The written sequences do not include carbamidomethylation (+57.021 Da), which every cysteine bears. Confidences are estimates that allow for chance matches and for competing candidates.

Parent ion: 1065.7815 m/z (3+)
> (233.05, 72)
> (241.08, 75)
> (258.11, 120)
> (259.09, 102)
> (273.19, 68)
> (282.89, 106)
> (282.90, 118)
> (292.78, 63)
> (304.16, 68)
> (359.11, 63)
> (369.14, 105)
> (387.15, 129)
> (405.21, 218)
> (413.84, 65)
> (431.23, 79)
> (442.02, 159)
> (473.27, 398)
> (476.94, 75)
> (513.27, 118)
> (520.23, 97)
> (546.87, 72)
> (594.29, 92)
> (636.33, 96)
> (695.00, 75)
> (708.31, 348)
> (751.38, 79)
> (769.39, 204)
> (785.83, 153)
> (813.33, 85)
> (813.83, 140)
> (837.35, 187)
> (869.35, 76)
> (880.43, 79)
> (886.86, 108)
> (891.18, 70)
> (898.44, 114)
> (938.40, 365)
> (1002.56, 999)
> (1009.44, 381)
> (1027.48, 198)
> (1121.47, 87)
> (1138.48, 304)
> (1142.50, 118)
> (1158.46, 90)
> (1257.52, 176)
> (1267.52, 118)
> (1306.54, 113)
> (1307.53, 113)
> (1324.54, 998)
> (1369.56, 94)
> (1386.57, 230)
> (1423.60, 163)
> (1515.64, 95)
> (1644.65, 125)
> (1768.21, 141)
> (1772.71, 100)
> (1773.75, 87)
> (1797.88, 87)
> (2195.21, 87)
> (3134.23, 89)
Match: EVQRQQEEDDEQEEVGEEATESTDTER [98%]
PTMs: none
Formula: C124H195N37O62
Error: -0.5 ppm
Explained intensity: 59%
Cleavages seen: 18 of 26
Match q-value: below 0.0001
Taxon: Sparus aurata
Observed mass: 3194.323 Da
Residues whose order the peaks leave open: E1-R4, Q12-E14, S22-T23, E26-R27
Matched peaks:
ion	m/z
int(EE-H2O)	241.08
int(QE)	258.11
int(EE)	259.09
y2	304.16
int(QEE-H2O)	369.14
int(QEE)	387.15
y3	405.21
b4	513.27
y4	520.23
y6	708.31
b6-H2O	751.38
b6	769.39
b13-H2O++	813.33
b13-NH3++	813.83
y7	837.35
b7-H2O	880.43
b14++	886.86
b7	898.44
y8	938.40
y9	1009.44
b8	1027.48
y10	1138.48
b9	1142.50
b10	1257.52
y11	1267.52
y12-H2O	1306.54
y12	1324.54
b11	1386.57
y13	1423.60
b14	1772.71

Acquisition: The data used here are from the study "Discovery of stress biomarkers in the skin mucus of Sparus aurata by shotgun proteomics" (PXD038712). The sample was sourced from Sparus aurata. The digesting enzyme was trypsin. The peptides were measured on Q Exactive.